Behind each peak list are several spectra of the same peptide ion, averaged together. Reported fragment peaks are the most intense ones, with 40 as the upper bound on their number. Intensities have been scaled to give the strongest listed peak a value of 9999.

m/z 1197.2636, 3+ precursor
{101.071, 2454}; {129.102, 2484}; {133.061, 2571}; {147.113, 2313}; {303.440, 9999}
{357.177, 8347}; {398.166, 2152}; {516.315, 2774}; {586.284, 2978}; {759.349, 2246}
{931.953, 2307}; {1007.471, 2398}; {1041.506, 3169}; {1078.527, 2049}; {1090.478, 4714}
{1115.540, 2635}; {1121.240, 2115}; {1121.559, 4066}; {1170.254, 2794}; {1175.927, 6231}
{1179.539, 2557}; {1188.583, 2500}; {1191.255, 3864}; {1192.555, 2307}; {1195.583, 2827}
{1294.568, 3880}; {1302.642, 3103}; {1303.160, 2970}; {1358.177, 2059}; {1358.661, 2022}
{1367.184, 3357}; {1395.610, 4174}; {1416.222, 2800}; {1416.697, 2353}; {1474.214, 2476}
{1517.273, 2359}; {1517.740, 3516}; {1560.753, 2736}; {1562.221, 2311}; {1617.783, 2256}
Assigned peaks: 147.113 [y1 +K], 516.315 [y5], 931.953 [y17^2], 1195.583 [y22^2], 1302.642 [y24^2 +TL], 1416.222 [y26^2 +VQ], 1517.273 [y28^2 +SD], 1560.753 [y29^2 +S], 1078.527 [y30^3 +L], 357.177 [b3 +IDQ], 759.349 [b7], 1358.661 [b25^2], 129.102 [y1-H2O], 1188.583 [y11-H2O], 1358.177 [y25-NH3^2], 1175.927 [prec-CH4SO^3], 1191.255 [prec-H2O^3], 101.071 [Imm-Q], 1303.160 [y24^2 isotope]
Shortlist:
  IDQLSSDVQTLNAKVDQLSNDVNAM[Oxidation]RSDVQAAK | highly likely, 90%
Mods: oxidation on M25 | Molecular formula: C147H249N45O57S | Calculated mass: 3588.7690 Da | Bond coverage: 10 of 32

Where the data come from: Derived from Escherichia coli. MS/MS fragmentation: HCD.